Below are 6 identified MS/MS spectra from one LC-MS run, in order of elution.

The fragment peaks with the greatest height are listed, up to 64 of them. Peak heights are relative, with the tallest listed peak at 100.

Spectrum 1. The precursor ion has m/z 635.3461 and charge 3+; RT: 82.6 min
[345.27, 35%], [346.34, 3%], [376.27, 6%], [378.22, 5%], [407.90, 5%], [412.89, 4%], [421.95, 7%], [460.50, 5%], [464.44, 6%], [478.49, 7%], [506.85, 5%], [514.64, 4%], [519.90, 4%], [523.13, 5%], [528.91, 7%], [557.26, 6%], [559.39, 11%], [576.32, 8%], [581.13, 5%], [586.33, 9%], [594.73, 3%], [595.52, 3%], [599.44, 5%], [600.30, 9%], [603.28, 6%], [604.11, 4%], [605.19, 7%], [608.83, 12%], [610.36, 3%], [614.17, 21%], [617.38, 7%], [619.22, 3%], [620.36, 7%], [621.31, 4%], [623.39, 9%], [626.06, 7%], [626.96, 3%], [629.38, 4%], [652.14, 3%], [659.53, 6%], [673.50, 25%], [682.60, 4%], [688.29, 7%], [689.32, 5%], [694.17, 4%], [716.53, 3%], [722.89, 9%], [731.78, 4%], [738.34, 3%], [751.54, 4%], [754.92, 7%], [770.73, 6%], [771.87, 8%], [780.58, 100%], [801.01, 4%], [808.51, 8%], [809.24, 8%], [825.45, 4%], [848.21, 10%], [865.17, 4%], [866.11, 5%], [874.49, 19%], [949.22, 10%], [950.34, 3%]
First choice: [+229.1629]-RQIQSLTC[+57.0215]EVDGLR, 99%
Mods: a TMT 6/10/11-plex tag on the N-terminus and carbamidomethylation on C8
Calculated mass: 1903.0148 Da
Error: +0.9 ppm
Neutral mass: 1903.016 Da
Peak annotations:
[345.27, 35%] (y3), [346.34, 3%] (?), [376.27, 6%] (?), [378.22, 5%] (?), [407.90, 5%] (?), [412.89, 4%] (?), [421.95, 7%] (?), [460.50, 5%] (?), [464.44, 6%] (?), [478.49, 7%] (?), [506.85, 5%] (?), [514.64, 4%] (?), [519.90, 4%] (?), [523.13, 5%] (?), [528.91, 7%] (?), [557.26, 6%] (?), [559.39, 11%] (y5), [576.32, 8%] (?), [581.13, 5%] (?), [586.33, 9%] (?), [594.73, 3%] (?), [595.52, 3%] (?), [599.44, 5%] (?), [600.30, 9%] (b8-NH3^2 or b8-H2O^2), [603.28, 6%] (?), [604.11, 4%] (?), [605.19, 7%] (?), [608.83, 12%] (b8^2), [610.36, 3%] (?), [614.17, 21%] (?), [617.38, 7%] (?), [619.22, 3%] (?), [620.36, 7%] (?), [621.31, 4%] (?), [623.39, 9%] (?), [626.06, 7%] (?), [626.96, 3%] (?), [629.38, 4%] (?), [652.14, 3%] (?), [659.53, 6%] (?), [673.50, 25%] (b9^2), [682.60, 4%] (?), [688.29, 7%] (y6), [689.32, 5%] (?), [694.17, 4%] (?), [716.53, 3%] (?), [722.89, 9%] (b10^2), [731.78, 4%] (?), [738.34, 3%] (?), [751.54, 4%] (?), [754.92, 7%] (?), [770.73, 6%] (?), [771.87, 8%] (?), [780.58, 100%] (b11^2), [801.01, 4%] (?), [808.51, 8%] (?), [809.24, 8%] (?), [825.45, 4%] (?), [848.21, 10%] (y7), [865.17, 4%] (?), [866.11, 5%] (?), [874.49, 19%] (?), [949.22, 10%] (y8), [950.34, 3%] (y8 isotope)

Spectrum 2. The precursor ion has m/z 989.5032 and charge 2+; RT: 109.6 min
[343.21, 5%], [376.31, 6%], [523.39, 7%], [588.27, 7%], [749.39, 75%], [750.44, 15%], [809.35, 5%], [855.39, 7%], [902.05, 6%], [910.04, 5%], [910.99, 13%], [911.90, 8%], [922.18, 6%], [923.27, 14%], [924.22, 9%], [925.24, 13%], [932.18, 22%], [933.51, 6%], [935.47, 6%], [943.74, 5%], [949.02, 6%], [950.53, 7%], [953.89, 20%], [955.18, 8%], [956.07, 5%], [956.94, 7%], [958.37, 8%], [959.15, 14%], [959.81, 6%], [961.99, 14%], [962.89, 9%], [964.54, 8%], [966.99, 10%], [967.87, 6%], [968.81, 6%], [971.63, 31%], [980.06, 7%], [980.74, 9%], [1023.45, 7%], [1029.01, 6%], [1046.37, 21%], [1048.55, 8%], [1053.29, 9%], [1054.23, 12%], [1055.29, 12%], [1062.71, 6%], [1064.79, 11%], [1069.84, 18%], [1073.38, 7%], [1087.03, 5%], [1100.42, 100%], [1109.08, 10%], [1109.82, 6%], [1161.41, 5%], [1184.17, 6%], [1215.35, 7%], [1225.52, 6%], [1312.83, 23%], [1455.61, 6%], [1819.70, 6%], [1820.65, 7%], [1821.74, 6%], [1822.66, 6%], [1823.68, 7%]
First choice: [+229.1629]-GNGTEEDYNFVFK[+229.1629], 90%
Mods: a TMT 6/10/11-plex tag on the N-terminus and a TMT 6/10/11-plex tag on K13
Calculated mass: 1976.9886 Da
Error: +1.7 ppm
Neutral mass: 1976.992 Da
Peak annotations:
[343.21, 5%] (?), [376.31, 6%] (y1), [523.39, 7%] (y2), [588.27, 7%] (?), [749.39, 75%] (?), [750.44, 15%] (?), [809.35, 5%] (?), [855.39, 7%] (?), [902.05, 6%] (?), [910.04, 5%] (?), [910.99, 13%] (?), [911.90, 8%] (?), [922.18, 6%] (?), [923.27, 14%] (?), [924.22, 9%] (?), [925.24, 13%] (?), [932.18, 22%] (b7), [933.51, 6%] (?), [935.47, 6%] (?), [943.74, 5%] (?), [949.02, 6%] (?), [950.53, 7%] (?), [953.89, 20%] (?), [955.18, 8%] (?), [956.07, 5%] (?), [956.94, 7%] (?), [958.37, 8%] (?), [959.15, 14%] (?), [959.81, 6%] (?), [961.99, 14%] (?), [962.89, 9%] (?), [964.54, 8%] (?), [966.99, 10%] (?), [967.87, 6%] (?), [968.81, 6%] (?), [971.63, 31%] (?), [980.06, 7%] (?), [980.74, 9%] (prec-H2O^2), [1023.45, 7%] (?), [1029.01, 6%] (?), [1046.37, 21%] (y6), [1048.55, 8%] (?), [1053.29, 9%] (?), [1054.23, 12%] (?), [1055.29, 12%] (?), [1062.71, 6%] (?), [1064.79, 11%] (?), [1069.84, 18%] (?), [1073.38, 7%] (?), [1087.03, 5%] (?), [1100.42, 100%] (?), [1109.08, 10%] (?), [1109.82, 6%] (?), [1161.41, 5%] (y7), [1184.17, 6%] (?), [1215.35, 7%] (?), [1225.52, 6%] (?), [1312.83, 23%] (?), [1455.61, 6%] (b11), [1819.70, 6%] (?), [1820.65, 7%] (?), [1821.74, 6%] (?), [1822.66, 6%] (?), [1823.68, 7%] (?)

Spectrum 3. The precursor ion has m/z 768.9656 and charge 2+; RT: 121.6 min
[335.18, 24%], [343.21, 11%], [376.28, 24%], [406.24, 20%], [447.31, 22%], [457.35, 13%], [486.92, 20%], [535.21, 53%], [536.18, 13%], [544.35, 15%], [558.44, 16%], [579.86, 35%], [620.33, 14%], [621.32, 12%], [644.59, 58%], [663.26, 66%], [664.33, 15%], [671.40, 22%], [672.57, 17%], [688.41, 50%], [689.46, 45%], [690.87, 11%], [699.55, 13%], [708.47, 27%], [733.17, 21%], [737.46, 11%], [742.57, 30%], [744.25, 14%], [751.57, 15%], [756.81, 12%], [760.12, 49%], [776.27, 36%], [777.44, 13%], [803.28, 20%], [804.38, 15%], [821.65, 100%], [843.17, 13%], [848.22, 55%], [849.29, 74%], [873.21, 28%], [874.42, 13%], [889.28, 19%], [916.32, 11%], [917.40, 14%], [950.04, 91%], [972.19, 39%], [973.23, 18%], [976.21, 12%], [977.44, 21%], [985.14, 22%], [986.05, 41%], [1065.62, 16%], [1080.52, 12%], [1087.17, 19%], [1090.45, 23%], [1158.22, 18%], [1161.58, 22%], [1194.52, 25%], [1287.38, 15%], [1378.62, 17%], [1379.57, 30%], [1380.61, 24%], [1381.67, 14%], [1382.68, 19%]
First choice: [+229.1629]-LNYLDQIAK[+229.1629] picked at isotope +1, 90%
Mods: a TMT 6/10/11-plex tag on the N-terminus and a TMT 6/10/11-plex tag on K9
Calculated mass: 1534.9125 Da
Neutral mass: 1535.917 Da (M+1 peak)
Peak annotations:
[335.18, 24%] (?), [343.21, 11%] (b1), [376.28, 24%] (y1), [406.24, 20%] (?), [447.31, 22%] (y2), [457.35, 13%] (b2), [486.92, 20%] (?), [535.21, 53%] (?), [536.18, 13%] (?), [544.35, 15%] (?), [558.44, 16%] (?), [579.86, 35%] (?), [620.33, 14%] (b3), [621.32, 12%] (?), [644.59, 58%] (?), [663.26, 66%] (?), [664.33, 15%] (?), [671.40, 22%] (y4-NH3), [672.57, 17%] (?), [688.41, 50%] (y4), [689.46, 45%] (?), [690.87, 11%] (?), [699.55, 13%] (?), [708.47, 27%] (?), [733.17, 21%] (?), [737.46, 11%] (?), [742.57, 30%] (?), [744.25, 14%] (?), [751.57, 15%] (?), [756.81, 12%] (?), [760.12, 49%] (?), [776.27, 36%] (?), [777.44, 13%] (?), [803.28, 20%] (y5), [804.38, 15%] (?), [821.65, 100%] (?), [843.17, 13%] (?), [848.22, 55%] (b5), [849.29, 74%] (?), [873.21, 28%] (?), [874.42, 13%] (?), [889.28, 19%] (?), [916.32, 11%] (y6), [917.40, 14%] (?), [950.04, 91%] (?), [972.19, 39%] (?), [973.23, 18%] (?), [976.21, 12%] (?), [977.44, 21%] (?), [985.14, 22%] (?), [986.05, 41%] (?), [1065.62, 16%] (?), [1080.52, 12%] (?), [1087.17, 19%] (?), [1090.45, 23%] (?), [1158.22, 18%] (?), [1161.58, 22%] (?), [1194.52, 25%] (?), [1287.38, 15%] (?), [1378.62, 17%] (?), [1379.57, 30%] (?), [1380.61, 24%] (?), [1381.67, 14%] (?), [1382.68, 19%] (?)

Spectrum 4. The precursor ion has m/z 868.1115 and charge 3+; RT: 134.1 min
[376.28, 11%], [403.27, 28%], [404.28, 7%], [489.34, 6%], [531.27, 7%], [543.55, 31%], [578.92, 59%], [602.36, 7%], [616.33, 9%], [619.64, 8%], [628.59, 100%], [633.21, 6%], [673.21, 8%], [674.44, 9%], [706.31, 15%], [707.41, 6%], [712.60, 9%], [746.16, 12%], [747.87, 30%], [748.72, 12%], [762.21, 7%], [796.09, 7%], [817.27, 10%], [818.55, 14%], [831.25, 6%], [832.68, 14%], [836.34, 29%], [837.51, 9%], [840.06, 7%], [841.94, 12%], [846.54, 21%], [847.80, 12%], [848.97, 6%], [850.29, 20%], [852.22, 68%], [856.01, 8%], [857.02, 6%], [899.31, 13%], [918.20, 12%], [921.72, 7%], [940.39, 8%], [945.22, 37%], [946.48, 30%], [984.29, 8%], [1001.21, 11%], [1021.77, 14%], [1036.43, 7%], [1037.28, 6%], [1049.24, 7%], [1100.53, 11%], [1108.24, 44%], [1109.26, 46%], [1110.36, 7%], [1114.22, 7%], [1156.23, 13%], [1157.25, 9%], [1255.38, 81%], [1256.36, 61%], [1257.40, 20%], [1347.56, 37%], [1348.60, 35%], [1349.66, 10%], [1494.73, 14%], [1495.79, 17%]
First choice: [+229.1629]-GEEAGPEGEAVPAAPAGPALAQPSSL, 90%
Mods: a TMT 6/10/11-plex tag on the N-terminus
Calculated mass: 2601.3125 Da
Error: +0.1 ppm
Neutral mass: 2601.313 Da
Peak annotations:
[376.28, 11%] (?), [403.27, 28%] (y4), [404.28, 7%] (y4 isotope), [489.34, 6%] (?), [531.27, 7%] (y5), [543.55, 31%] (?), [578.92, 59%] (?), [602.36, 7%] (y6), [616.33, 9%] (b4), [619.64, 8%] (?), [628.59, 100%] (?), [633.21, 6%] (?), [673.21, 8%] (b5), [674.44, 9%] (?), [706.31, 15%] (?), [707.41, 6%] (?), [712.60, 9%] (b13^2), [746.16, 12%] (?), [747.87, 30%] (b14^2), [748.72, 12%] (?), [762.21, 7%] (?), [796.09, 7%] (b15^2), [817.27, 10%] (?), [818.55, 14%] (?), [831.25, 6%] (?), [832.68, 14%] (?), [836.34, 29%] (?), [837.51, 9%] (?), [840.06, 7%] (?), [841.94, 12%] (?), [846.54, 21%] (?), [847.80, 12%] (?), [848.97, 6%] (?), [850.29, 20%] (?), [852.22, 68%] (?), [856.01, 8%] (?), [857.02, 6%] (?), [899.31, 13%] (b7), [918.20, 12%] (?), [921.72, 7%] (?), [940.39, 8%] (y10), [945.22, 37%] (?), [946.48, 30%] (?), [984.29, 8%] (?), [1001.21, 11%] (b20^2), [1021.77, 14%] (?), [1036.43, 7%] (b21^2), [1037.28, 6%] (?), [1049.24, 7%] (?), [1100.53, 11%] (b22^2), [1108.24, 44%] (y12), [1109.26, 46%] (?), [1110.36, 7%] (?), [1114.22, 7%] (?), [1156.23, 13%] (b10), [1157.25, 9%] (b10 isotope), [1255.38, 81%] (b11), [1256.36, 61%] (b11 isotope), [1257.40, 20%] (?), [1347.56, 37%] (y15), [1348.60, 35%] (y15 isotope), [1349.66, 10%] (?), [1494.73, 14%] (b14), [1495.79, 17%] (?)

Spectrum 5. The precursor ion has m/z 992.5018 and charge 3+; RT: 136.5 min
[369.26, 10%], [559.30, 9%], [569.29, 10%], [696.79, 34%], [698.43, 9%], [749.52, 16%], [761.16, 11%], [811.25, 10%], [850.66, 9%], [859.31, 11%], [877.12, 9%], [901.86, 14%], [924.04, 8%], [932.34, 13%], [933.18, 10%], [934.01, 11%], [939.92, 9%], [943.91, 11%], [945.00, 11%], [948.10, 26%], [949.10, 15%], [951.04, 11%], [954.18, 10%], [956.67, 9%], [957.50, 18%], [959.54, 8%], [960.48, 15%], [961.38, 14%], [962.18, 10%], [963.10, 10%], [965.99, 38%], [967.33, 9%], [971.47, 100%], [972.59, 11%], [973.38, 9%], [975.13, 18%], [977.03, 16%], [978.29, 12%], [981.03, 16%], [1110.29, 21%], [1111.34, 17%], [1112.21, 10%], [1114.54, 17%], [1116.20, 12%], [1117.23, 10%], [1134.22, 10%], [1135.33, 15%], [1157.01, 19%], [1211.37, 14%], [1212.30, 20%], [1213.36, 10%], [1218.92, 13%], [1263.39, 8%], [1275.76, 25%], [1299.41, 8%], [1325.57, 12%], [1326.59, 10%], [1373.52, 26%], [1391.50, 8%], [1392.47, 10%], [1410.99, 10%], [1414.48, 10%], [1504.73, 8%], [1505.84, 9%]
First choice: [+229.1629]-EGAFDGAASVQELM[+15.9949]LTGNQLETVHGR, 90%
Mods: a TMT 6/10/11-plex tag on the N-terminus and oxidation on M14
Calculated mass: 2974.4657 Da
Error: +6.0 ppm
Neutral mass: 2974.484 Da
Peak annotations:
[369.26, 10%] (?), [559.30, 9%] (?), [569.29, 10%] (y5), [696.79, 34%] (b12^2), [698.43, 9%] (?), [749.52, 16%] (?), [761.16, 11%] (?), [811.25, 10%] (y7), [850.66, 9%] (?), [859.31, 11%] (?), [877.12, 9%] (b7), [901.86, 14%] (?), [924.04, 8%] (?), [932.34, 13%] (?), [933.18, 10%] (?), [934.01, 11%] (?), [939.92, 9%] (?), [943.91, 11%] (?), [945.00, 11%] (?), [948.10, 26%] (b8), [949.10, 15%] (b8 isotope), [951.04, 11%] (?), [954.18, 10%] (?), [956.67, 9%] (?), [957.50, 18%] (?), [959.54, 8%] (?), [960.48, 15%] (?), [961.38, 14%] (?), [962.18, 10%] (?), [963.10, 10%] (?), [965.99, 38%] (?), [967.33, 9%] (?), [971.47, 100%] (y17^2), [972.59, 11%] (?), [973.38, 9%] (?), [975.13, 18%] (?), [977.03, 16%] (?), [978.29, 12%] (?), [981.03, 16%] (?), [1110.29, 21%] (y10), [1111.34, 17%] (y10 isotope), [1112.21, 10%] (?), [1114.54, 17%] (?), [1116.20, 12%] (?), [1117.23, 10%] (?), [1134.22, 10%] (b10), [1135.33, 15%] (?), [1157.01, 19%] (?), [1211.37, 14%] (y11), [1212.30, 20%] (?), [1213.36, 10%] (?), [1218.92, 13%] (?), [1263.39, 8%] (?), [1275.76, 25%] (?), [1299.41, 8%] (?), [1325.57, 12%] (?), [1326.59, 10%] (?), [1373.52, 26%] (b12-H2O), [1391.50, 8%] (b12), [1392.47, 10%] (?), [1410.99, 10%] (?), [1414.48, 10%] (?), [1504.73, 8%] (b13), [1505.84, 9%] (b13 isotope)

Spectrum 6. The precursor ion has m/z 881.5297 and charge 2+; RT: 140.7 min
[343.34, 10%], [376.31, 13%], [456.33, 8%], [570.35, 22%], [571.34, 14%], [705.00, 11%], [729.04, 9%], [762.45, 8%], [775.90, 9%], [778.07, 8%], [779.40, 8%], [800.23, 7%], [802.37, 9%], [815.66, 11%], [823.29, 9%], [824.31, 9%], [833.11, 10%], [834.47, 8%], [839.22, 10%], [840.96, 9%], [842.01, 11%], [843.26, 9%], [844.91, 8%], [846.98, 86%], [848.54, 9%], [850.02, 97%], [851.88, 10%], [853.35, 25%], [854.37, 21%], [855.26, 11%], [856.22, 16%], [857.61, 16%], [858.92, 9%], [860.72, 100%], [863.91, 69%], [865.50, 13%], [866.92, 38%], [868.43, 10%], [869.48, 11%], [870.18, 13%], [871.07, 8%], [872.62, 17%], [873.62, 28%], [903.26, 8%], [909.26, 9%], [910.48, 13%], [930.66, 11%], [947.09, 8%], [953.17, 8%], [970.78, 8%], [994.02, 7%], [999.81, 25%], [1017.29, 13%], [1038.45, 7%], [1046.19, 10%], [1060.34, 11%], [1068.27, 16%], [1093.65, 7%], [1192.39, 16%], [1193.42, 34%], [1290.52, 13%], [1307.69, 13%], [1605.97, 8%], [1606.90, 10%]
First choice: [+229.1629]-LLNPGEYVVTAK[+229.1629], 90%
Mods: a TMT 6/10/11-plex tag on the N-terminus and a TMT 6/10/11-plex tag on K12
Calculated mass: 1761.0442 Da
Error: +0.4 ppm
Neutral mass: 1761.045 Da
Peak annotations:
[343.34, 10%] (b1), [376.31, 13%] (y1), [456.33, 8%] (b2), [570.35, 22%] (b3), [571.34, 14%] (?), [705.00, 11%] (?), [729.04, 9%] (?), [762.45, 8%] (?), [775.90, 9%] (?), [778.07, 8%] (?), [779.40, 8%] (?), [800.23, 7%] (?), [802.37, 9%] (?), [815.66, 11%] (?), [823.29, 9%] (?), [824.31, 9%] (?), [833.11, 10%] (?), [834.47, 8%] (?), [839.22, 10%] (?), [840.96, 9%] (?), [842.01, 11%] (?), [843.26, 9%] (?), [844.91, 8%] (?), [846.98, 86%] (?), [848.54, 9%] (?), [850.02, 97%] (?), [851.88, 10%] (?), [853.35, 25%] (b6), [854.37, 21%] (?), [855.26, 11%] (?), [856.22, 16%] (?), [857.61, 16%] (?), [858.92, 9%] (?), [860.72, 100%] (?), [863.91, 69%] (?), [865.50, 13%] (?), [866.92, 38%] (?), [868.43, 10%] (?), [869.48, 11%] (?), [870.18, 13%] (?), [871.07, 8%] (?), [872.62, 17%] (prec-H2O^2), [873.62, 28%] (?), [903.26, 8%] (?), [909.26, 9%] (y6), [910.48, 13%] (?), [930.66, 11%] (?), [947.09, 8%] (?), [953.17, 8%] (?), [970.78, 8%] (?), [994.02, 7%] (?), [999.81, 25%] (?), [1017.29, 13%] (?), [1038.45, 7%] (y7), [1046.19, 10%] (?), [1060.34, 11%] (?), [1068.27, 16%] (?), [1093.65, 7%] (?), [1192.39, 16%] (y9), [1193.42, 34%] (?), [1290.52, 13%] (?), [1307.69, 13%] (?), [1605.97, 8%] (?), [1606.90, 10%] (?)

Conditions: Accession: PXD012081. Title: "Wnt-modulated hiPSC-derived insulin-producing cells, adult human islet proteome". The sample was obtained from Homo sapiens. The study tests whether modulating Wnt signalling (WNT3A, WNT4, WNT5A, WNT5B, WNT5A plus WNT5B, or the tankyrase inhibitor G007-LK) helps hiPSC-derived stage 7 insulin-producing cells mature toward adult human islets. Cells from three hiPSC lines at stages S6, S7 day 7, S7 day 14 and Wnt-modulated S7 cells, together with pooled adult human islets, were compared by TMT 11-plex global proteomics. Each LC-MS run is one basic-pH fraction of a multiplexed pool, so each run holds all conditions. The peptides come from proteins digested with trypsin. Run on Orbitrap Fusion, fragmented with CID. Fragments were measured at unit resolution, so match them within 0.5 m/z.